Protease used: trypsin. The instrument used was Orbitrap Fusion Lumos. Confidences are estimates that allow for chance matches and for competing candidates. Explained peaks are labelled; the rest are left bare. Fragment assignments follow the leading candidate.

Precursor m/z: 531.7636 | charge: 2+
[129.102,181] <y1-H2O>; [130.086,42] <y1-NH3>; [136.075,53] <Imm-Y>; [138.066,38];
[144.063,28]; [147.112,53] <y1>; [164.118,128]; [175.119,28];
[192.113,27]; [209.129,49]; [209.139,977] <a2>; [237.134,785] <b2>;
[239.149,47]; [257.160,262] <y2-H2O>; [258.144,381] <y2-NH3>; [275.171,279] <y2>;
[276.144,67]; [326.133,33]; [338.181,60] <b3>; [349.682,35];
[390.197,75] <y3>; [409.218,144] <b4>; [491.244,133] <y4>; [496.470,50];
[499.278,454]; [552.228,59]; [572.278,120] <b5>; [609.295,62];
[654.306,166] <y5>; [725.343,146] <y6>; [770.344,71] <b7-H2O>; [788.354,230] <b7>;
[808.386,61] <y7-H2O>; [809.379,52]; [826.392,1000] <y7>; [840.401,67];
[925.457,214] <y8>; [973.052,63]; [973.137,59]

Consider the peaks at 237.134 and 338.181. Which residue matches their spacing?
The difference is 101.047, which corresponds to threonine (T), residue mass 101.048.

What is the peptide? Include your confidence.
1. HVTAYTDQK | 0.99

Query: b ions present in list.
b2, b3, b4, b5 and b7.